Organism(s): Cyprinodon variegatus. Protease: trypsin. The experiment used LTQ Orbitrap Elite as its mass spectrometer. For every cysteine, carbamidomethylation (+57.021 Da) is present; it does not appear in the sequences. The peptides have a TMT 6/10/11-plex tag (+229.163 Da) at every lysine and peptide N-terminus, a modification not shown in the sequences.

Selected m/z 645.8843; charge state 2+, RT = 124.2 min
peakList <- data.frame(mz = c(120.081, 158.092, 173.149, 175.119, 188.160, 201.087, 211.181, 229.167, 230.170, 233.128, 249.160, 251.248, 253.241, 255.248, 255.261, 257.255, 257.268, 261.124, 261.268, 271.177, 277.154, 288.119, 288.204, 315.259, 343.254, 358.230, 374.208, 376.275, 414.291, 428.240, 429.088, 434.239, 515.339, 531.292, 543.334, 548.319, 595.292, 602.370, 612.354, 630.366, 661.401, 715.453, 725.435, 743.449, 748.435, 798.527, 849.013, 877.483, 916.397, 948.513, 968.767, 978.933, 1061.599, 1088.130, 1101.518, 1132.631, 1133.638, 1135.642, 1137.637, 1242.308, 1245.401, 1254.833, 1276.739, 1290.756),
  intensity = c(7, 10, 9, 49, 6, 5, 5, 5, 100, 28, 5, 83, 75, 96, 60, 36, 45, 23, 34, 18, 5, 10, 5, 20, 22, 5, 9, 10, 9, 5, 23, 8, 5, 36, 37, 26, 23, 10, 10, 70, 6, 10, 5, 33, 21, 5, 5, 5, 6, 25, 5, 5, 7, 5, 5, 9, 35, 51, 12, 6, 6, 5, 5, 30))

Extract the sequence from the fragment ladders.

Precursor record: m/z 645.8843 | charge 2+ | neutral mass 1289.754 Da.

Here is the y series, read from the C-terminus and starting from water plus a proton (19.018):
y1 175.119: +156.101 = R
y2 288.204: +113.085 = L/I
y4 548.319: +260.115 = a mass that would fit L/I + M(+15.99), or P + Y
y5 661.401: +113.082 = L/I
y6 748.435: +87.034 = S
y7 877.483: +129.048 = E
y8 948.513: +71.030 = A
Gap from the last y ion to MH+: 342.25 = L/I with the terminal +229.16

Series: b; read from: N-terminus; start: a proton (1.007):
b1 343.254: +342.247 = L/I with the terminal +229.16
b2 414.291: +71.037 = A
b3 543.334: +129.043 = E
b4 630.366: +87.032 = S
b5 743.449: +113.083 = L/I

Sequence with mass gaps: LAESL[gap 260.115]LR. Mass does not tell L from I, so L stands for either.

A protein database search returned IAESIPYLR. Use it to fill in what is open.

Gap 260.115 -> PY (260.116)
The peptide's calculated mass is 1289.755 Da.

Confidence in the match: secure
Marked peaks: 158.092 (y1-17); 175.119 (y1); 230.170 (whole tag); 271.177 (y2-17); 288.119 (int AES); 288.204 (y2); 315.259 (a1); 343.254 (b1); 374.208 (int IPY); 414.291 (b2); 434.239 (y3-17); 515.339 (a3); 531.292 (y4-17); 543.334 (b3); 548.319 (y4); 602.370 (a4); 612.354 (b4-18); 630.366 (b4); 661.401 (y5); 715.453 (a5); 725.435 (b5-18); 743.449 (b5); 748.435 (y6); 877.483 (y7); 948.513 (y8); 1290.756 (prec)